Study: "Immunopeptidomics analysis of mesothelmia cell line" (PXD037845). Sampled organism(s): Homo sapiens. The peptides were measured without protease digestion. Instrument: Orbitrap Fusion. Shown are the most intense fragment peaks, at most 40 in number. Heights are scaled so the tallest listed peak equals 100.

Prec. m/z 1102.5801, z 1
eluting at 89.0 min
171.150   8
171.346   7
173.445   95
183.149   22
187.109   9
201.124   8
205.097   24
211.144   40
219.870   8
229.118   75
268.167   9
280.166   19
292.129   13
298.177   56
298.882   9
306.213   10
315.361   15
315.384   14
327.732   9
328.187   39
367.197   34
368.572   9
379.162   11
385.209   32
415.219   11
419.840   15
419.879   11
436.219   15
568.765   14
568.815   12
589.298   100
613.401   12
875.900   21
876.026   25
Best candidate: VEVVSPLSSW (confidence 99%)
Monoisotopic mass: 1101.5706 Da; Error: +2.0 ppm; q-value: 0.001; Protein: GPI-anchor transamidase component PIGU (PIGU, Q9H490); Protein positions: 32-41; Organism: Homo sapiens; Measured neutral mass: 1101.573 Da; Order not fixed by the main ion series: V1-E2, V4-S5, P6-L7
Interpreted peaks: 201.124 a(2), 205.097 y(1), 229.118 b(2), 280.166 internal SPL-H2O, 292.129 y(2), 298.177 internal SPL, 328.187 b(3), 379.162 y(3), 385.209 internal SPLS, 415.219 internal EVVS, 589.298 y(5)